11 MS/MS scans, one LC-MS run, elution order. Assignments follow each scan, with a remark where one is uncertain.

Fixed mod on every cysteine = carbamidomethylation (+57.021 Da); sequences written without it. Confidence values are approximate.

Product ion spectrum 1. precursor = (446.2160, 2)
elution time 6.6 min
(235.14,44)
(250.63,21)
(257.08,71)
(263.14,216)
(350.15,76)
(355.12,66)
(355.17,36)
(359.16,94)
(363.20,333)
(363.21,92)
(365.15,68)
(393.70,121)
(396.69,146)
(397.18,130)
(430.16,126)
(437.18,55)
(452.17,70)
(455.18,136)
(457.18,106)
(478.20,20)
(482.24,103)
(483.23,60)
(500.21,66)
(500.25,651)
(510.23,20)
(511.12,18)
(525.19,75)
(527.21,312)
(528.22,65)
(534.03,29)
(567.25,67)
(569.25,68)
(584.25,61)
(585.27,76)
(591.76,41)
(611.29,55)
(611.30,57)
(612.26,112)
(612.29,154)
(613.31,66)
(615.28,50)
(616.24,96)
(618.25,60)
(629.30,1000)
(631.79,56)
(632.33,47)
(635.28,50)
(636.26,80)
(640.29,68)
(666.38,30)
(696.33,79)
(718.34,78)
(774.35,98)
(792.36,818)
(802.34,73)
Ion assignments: [(363.20, "y3"), (500.25, "y4"), (250.63, "y4²⁺"), (629.30, "y5"), (792.36, "y6"), (396.69, "y6²⁺"), (263.14, "b2"), (359.16, "b6²⁺"), (483.23, "y4-NH3"), (611.29, "y5-H2O"), (774.35, "y6-H2O"), (455.18, "int(EHTS)")]
Leading candidate: VYEHTSR - 99%

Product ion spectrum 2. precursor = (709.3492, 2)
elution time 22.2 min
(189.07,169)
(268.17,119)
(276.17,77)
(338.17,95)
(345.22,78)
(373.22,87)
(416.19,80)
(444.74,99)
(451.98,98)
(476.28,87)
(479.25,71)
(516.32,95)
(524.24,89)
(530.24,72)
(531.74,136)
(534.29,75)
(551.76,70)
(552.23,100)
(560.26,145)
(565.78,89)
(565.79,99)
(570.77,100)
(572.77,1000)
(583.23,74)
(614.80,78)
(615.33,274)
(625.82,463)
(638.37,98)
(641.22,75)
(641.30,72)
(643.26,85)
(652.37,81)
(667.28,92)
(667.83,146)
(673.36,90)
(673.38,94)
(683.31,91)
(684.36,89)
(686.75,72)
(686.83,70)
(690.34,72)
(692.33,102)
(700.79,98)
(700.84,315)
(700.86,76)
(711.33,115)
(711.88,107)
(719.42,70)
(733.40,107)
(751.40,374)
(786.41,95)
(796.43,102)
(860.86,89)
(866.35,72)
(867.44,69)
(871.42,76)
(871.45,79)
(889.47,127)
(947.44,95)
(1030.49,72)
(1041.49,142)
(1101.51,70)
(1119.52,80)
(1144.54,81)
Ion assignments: [(476.28, "y4"), (751.40, "y6"), (444.74, "y7²⁺"), (565.79, "y9²⁺"), (615.33, "y10²⁺"), (189.07, "b2"), (416.19, "b4"), (530.24, "b5"), (733.40, "y6-H2O"), (871.45, "y7-NH3"), (700.84, "prec-NH3²⁺")]
Leading candidate: GMVQNHQFSTLR - 99%

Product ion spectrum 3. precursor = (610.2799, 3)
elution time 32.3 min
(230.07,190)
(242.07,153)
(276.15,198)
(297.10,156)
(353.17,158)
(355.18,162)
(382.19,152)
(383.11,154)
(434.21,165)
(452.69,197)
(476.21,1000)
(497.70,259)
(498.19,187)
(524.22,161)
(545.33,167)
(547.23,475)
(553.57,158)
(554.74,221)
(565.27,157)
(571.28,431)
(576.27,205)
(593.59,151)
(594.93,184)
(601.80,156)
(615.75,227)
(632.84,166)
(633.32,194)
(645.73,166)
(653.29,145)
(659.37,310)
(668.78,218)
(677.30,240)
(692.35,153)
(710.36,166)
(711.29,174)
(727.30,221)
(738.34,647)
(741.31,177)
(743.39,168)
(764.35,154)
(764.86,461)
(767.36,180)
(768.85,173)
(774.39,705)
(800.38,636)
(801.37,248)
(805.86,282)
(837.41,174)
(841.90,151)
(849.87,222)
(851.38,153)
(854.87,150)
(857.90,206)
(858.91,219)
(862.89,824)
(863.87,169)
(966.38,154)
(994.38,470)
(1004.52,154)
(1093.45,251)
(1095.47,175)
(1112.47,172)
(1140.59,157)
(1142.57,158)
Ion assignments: [(276.15, "y2"), (545.33, "y5"), (659.37, "y6"), (774.39, "y7"), (1004.52, "y9"), (571.28, "y10²⁺"), (764.86, "y13²⁺"), (800.38, "y14²⁺"), (857.90, "y15²⁺"), (230.07, "b2"), (382.19, "int(IHM)")]
Leading candidate: NDANCIHMVDNGIVEK - 99%
Probably co-isolated: SGCRPFCEVYVGDER [z=3] - y4 476.21, y6 738.34, y7 837.41, b8 994.38, b9 1093.45

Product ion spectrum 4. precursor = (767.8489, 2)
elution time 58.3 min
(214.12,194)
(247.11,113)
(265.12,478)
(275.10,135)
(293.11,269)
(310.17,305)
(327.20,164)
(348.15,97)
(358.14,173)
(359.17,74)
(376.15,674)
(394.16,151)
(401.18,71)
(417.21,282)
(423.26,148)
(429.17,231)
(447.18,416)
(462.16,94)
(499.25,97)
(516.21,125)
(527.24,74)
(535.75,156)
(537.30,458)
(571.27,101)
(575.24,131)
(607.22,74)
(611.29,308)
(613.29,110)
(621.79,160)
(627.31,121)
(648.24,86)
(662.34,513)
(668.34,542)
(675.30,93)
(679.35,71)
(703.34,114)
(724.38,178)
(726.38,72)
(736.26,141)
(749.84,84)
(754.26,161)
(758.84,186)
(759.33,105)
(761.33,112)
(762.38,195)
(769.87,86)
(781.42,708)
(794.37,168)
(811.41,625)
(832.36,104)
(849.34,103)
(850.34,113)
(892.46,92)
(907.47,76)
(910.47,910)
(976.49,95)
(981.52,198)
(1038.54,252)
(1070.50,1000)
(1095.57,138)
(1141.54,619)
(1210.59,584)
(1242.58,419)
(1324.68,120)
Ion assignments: [(310.17, "y2"), (423.26, "y3"), (537.30, "y4"), (668.34, "y5"), (781.42, "y6"), (910.47, "y7"), (1070.50, "y8"), (535.75, "y8²⁺"), (1141.54, "y9"), (571.27, "y9²⁺"), (1242.58, "y10"), (621.79, "y10²⁺"), (703.34, "y11²⁺"), (293.11, "b2"), (394.16, "b3"), (754.26, "b6"), (892.46, "y7-H2O"), (527.24, "y8-NH3²⁺"), (613.29, "y10-NH3²⁺"), (275.10, "b2-H2O"), (376.15, "b3-H2O"), (447.18, "b4-H2O"), (607.22, "b5-H2O"), (736.26, "b6-H2O"), (849.34, "b7-H2O"), (265.12, "a2"), (758.84, "prec-H2O²⁺"), (759.33, "prec-NH3²⁺"), (359.17, "int(LMN)")]
Leading candidate: EYTACELMNIYK - 99%

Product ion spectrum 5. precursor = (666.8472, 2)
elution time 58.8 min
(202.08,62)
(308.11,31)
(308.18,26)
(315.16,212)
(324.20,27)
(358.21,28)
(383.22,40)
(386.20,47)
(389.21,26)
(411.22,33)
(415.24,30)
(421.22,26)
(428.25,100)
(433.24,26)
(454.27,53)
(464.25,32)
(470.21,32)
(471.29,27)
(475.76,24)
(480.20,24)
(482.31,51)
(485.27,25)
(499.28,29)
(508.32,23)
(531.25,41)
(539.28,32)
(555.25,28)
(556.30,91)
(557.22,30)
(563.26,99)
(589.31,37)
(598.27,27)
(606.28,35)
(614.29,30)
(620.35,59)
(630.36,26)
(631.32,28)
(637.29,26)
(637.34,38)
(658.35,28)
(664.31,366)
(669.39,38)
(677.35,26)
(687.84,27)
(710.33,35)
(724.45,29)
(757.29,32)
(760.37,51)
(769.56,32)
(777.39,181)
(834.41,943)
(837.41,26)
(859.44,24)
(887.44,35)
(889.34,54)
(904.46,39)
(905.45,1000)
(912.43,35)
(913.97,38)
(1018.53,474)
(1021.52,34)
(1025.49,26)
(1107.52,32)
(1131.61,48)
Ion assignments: [(777.39, "y7"), (905.45, "y8"), (1018.53, "y9"), (1131.61, "y10"), (202.08, "b3"), (315.16, "b4"), (428.25, "b5"), (556.30, "b6"), (1021.52, "b11"), (760.37, "y7-NH3"), (887.44, "y8-H2O"), (539.28, "b6-NH3")]
Leading candidate: GGSLLQHVGGDHR - 90%

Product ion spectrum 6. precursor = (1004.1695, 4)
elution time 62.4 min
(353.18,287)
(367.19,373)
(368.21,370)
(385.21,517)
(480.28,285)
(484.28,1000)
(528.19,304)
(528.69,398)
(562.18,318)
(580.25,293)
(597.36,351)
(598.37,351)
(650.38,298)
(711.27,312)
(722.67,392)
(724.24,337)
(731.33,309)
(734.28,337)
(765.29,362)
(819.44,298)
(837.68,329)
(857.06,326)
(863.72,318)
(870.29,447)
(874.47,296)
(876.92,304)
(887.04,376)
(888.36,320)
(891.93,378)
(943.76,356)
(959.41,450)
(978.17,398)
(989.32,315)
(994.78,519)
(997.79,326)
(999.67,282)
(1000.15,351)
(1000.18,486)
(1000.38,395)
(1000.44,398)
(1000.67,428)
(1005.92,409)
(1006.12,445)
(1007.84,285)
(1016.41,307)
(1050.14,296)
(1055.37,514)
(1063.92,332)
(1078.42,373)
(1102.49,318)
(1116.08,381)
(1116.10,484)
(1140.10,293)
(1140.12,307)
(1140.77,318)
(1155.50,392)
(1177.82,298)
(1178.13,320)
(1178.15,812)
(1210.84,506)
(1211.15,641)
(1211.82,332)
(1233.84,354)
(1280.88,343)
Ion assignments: [(870.29, "y7"), (1055.37, "y9"), (528.19, "y9²⁺"), (1116.10, "y28³⁺"), (385.21, "b4"), (484.28, "b5"), (597.36, "b6"), (1006.12, "b27³⁺"), (1155.50, "b30³⁺"), (367.19, "b4-H2O"), (650.38, "b7-H2O"), (999.67, "prec-H2O⁴⁺"), (528.69, "y9²⁺ 13C")]
Leading candidate: SPSIVLADADMEHAVEQCHEALFFNM(ox)GQCCCAGSR - 35%; else SPSIVLADADM(ox)EHAVEQCHEALFFNMGQCCCAGSR - 20%; else other - 45%

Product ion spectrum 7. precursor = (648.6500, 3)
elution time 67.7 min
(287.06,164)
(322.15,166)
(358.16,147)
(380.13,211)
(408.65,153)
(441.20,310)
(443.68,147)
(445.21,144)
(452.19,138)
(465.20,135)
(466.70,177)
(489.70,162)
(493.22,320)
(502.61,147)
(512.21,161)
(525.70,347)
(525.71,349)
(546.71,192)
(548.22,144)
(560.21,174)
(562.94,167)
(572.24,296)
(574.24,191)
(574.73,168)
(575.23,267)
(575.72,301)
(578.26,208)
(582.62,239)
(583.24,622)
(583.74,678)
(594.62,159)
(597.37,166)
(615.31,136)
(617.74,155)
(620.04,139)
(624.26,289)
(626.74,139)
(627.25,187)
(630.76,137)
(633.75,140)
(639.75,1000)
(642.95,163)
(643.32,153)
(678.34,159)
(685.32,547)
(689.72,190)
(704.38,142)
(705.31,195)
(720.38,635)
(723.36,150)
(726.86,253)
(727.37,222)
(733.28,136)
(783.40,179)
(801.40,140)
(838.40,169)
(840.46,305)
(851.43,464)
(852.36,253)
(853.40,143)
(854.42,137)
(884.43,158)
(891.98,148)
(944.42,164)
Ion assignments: [(720.38, "y6"), (851.43, "y7"), (380.13, "b3"), (493.22, "b4"), (624.26, "b5"), (852.36, "b7")]
Leading candidate: (pyro)-QMHLMIDQLMAHSHLR - 90%

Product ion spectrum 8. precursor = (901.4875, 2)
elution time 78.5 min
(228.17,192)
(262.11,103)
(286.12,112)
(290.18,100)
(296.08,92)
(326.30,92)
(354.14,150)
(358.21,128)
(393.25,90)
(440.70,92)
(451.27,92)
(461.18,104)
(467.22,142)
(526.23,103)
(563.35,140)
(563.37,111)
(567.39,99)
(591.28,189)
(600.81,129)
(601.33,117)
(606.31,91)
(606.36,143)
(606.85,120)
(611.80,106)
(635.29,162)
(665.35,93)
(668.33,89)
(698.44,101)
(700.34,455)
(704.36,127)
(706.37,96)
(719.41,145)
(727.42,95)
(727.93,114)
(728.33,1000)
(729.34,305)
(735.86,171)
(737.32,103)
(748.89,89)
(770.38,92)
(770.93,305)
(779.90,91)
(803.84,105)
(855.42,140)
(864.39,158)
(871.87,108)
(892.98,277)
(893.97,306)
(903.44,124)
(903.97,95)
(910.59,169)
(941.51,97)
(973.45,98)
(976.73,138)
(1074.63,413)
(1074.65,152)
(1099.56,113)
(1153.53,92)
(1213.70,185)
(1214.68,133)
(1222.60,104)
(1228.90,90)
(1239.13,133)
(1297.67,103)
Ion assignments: [(393.25, "y3"), (563.35, "y5"), (1074.63, "y10"), (606.36, "y11²⁺"), (727.42, "y13²⁺"), (770.93, "y14²⁺"), (591.28, "b5"), (728.33, "b6"), (228.17, "y2-H2O"), (461.18, "b4-NH3"), (864.39, "b8-H2O"), (1222.60, "b11-NH3"), (611.80, "b11-NH3²⁺"), (668.33, "b12-NH3²⁺"), (770.38, "b14-NH3²⁺"), (700.34, "a6"), (892.98, "prec-NH3²⁺"), (286.12, "int(PGM)"), (467.22, "int(SEIH)"), (727.93, "y13²⁺ 13C")]
Leading candidate: NFSEIHPGMLLIGFVK - 90%

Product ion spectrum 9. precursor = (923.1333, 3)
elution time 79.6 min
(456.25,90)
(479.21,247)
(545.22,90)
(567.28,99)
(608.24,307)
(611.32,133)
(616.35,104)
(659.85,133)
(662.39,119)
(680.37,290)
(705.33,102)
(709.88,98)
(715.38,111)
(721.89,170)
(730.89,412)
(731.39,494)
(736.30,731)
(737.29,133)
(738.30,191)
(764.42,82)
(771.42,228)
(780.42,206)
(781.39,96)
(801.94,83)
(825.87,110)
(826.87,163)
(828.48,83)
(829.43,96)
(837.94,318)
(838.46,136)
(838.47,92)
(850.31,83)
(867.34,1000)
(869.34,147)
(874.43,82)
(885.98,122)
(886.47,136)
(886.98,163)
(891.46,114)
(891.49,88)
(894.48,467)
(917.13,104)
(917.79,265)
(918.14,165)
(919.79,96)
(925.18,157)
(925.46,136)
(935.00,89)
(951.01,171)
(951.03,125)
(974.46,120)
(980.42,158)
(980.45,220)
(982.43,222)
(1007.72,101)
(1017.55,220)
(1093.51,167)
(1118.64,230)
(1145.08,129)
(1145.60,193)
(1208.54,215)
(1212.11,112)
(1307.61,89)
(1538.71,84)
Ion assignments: [(479.21, "y4"), (608.24, "y5"), (736.30, "y6"), (867.34, "y7"), (980.42, "y8"), (1093.51, "y9"), (1208.54, "y10"), (1307.61, "y11"), (825.87, "y14²⁺"), (662.39, "b6"), (850.31, "y7-NH3"), (721.89, "b14-NH3²⁺"), (771.42, "b15-NH3²⁺"), (917.13, "prec-NH3³⁺")]
Leading candidate: LIGQHLNGLGLNQTVDLLMQESGCR isolated at M+1 - 90%

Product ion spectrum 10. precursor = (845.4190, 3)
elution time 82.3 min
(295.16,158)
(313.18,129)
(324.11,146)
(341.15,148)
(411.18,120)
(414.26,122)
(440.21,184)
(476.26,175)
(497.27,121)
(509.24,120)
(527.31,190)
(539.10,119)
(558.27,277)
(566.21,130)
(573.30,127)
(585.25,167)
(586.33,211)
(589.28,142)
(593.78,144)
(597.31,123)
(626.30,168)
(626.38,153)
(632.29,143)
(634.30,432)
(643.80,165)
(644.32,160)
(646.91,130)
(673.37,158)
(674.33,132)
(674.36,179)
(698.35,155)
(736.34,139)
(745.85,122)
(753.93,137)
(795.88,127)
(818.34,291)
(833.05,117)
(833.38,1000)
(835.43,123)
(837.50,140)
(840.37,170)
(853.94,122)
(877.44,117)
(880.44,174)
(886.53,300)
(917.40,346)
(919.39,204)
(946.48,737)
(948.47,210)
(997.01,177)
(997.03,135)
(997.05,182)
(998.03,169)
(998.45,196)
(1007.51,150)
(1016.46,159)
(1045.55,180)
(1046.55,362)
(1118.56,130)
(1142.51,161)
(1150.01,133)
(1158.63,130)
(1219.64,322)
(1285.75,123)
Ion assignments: [(586.33, "y5"), (673.37, "y6"), (833.38, "y7"), (946.48, "y8"), (1045.55, "y9"), (1158.63, "y10"), (313.18, "b3"), (818.34, "b8"), (917.40, "b9"), (1016.46, "b10"), (411.18, "b4-NH3"), (998.45, "b10-H2O")]
Leading candidate: QLADGSMDVVVCTLVLCSVQSPR - 90%

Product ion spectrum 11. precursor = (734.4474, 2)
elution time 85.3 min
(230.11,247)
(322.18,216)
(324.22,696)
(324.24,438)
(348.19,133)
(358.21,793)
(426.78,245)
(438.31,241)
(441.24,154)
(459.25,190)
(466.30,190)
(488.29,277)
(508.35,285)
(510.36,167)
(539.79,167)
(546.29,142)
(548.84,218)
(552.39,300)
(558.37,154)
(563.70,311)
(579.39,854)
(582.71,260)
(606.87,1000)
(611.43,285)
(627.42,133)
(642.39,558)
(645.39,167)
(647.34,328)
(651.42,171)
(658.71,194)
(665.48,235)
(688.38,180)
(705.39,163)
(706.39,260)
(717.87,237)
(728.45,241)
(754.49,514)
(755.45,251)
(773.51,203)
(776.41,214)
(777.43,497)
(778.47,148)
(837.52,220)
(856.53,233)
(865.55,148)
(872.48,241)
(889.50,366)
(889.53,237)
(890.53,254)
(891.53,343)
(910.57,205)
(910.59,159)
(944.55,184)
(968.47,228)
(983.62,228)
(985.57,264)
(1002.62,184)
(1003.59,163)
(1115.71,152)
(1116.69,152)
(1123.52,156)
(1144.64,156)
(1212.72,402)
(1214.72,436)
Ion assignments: [(889.50, "y7"), (466.30, "b4"), (579.39, "b5"), (778.47, "b7"), (872.48, "y7-NH3"), (985.57, "y8-NH3")]
Leading candidate: (pyro)-QKLLLAQLHHRK - 85%; else other - 15%

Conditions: The sample analysed here came from Homo sapiens. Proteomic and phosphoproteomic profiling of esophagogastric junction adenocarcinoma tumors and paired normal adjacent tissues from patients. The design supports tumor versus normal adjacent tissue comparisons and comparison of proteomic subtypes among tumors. Experimental condition: material: esophagogastric junction tissue. Peptides were generated by digestion with trypsin. The peptides were measured on autoflex.